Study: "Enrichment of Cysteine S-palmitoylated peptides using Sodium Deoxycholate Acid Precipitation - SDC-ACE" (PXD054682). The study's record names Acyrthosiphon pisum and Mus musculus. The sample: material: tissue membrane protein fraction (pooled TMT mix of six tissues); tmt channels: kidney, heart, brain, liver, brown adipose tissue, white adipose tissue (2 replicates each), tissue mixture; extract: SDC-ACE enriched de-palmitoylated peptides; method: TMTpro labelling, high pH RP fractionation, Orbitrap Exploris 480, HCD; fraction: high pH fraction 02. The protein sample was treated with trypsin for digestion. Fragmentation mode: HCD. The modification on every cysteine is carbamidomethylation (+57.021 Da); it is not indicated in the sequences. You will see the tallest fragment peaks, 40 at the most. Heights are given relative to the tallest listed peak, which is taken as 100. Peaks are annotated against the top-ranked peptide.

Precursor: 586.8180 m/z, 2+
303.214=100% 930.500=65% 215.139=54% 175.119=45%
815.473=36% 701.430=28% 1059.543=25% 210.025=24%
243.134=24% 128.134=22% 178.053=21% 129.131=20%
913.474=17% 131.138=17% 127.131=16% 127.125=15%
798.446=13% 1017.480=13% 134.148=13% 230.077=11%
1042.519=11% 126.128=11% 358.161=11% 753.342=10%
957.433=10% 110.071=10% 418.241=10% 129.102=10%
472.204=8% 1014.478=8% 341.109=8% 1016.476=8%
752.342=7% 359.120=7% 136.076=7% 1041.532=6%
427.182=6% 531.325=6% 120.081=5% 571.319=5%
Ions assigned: 175.119: y(1), 303.214: y(2), 418.241: y(3), 531.325: y(4), 701.430: y(6), 815.473: y(7), 930.500: y(8), 1059.543: y(9), 243.134: b(2), 358.161: b(3), 472.204: b(4), 571.319: y(5)-NH3, 798.446: y(7)-NH3, 913.474: y(8)-NH3, 1041.532: y(9)-H2O, 1042.519: y(9)-NH3, 215.139: a(2), 230.077: internal DN, 341.109: internal EDN-H2O, 359.120: internal EDN
Plausible peptides:
  LEDNLGIDKR (prob. 99%)
Calculated monoisotopic mass: 1171.6197 Da; Share of listed intensity explained: 66%; Cleavages seen: 8 of 9; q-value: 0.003; Neutral mass: 1171.621 Da